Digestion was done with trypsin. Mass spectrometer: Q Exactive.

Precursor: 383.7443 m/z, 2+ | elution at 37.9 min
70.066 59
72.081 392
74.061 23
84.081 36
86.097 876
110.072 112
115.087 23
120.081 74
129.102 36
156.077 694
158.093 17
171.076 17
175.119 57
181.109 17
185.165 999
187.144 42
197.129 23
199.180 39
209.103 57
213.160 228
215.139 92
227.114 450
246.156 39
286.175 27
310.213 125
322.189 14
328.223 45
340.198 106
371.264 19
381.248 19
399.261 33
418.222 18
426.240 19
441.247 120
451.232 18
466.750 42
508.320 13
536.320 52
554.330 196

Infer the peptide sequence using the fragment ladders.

The precursor sits at m/z 383.7443 with charge 2+, so the neutral mass is 765.474 Da.

y ladder, read from the C-terminal end, beginning with water plus a proton (19.018):
y1 156.077: +137.059 = H
y2 227.114: +71.037 = A
y3 340.198: +113.084 = L/I
y4 441.247: +101.049 = T
y5 554.330: +113.083 = L/I
Gap between the last y ion and the whole peptide (MH+): 212.15 = a gap that may be L/I + V (this step gives no order)

Reading, N- to C-terminus: [gap 212.15]LTLAH (unresolved stretches are given as masses). L stands for leucine or isoleucine, which have the same mass.

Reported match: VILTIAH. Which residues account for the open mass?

212.15 Da is VI, whose residues add up to 212.152.
Calculated mass 765.475 Da; observed 765.474 Da.

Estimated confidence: near certain, 99%
Explained peaks: 72.08 -> imm(V) | 74.06 -> imm(T) | 86.10 -> imm(L/I) | 110.07 -> imm(H) | 156.08 -> y1 | 185.17 -> a2 | 187.14 -> internal LT-CO | 197.13 -> internal LT-H2O | 209.10 -> y2-H2O | 213.16 -> b2 | 215.14 -> internal LT | 227.11 -> y2 | 286.18 -> internal TIA | 310.21 -> internal ILT-H2O | 322.19 -> y3-H2O | 328.22 -> internal ILT | 340.20 -> y3 | 399.26 -> internal LTIA | 441.25 -> y4 | 536.32 -> y5-H2O | 554.33 -> y5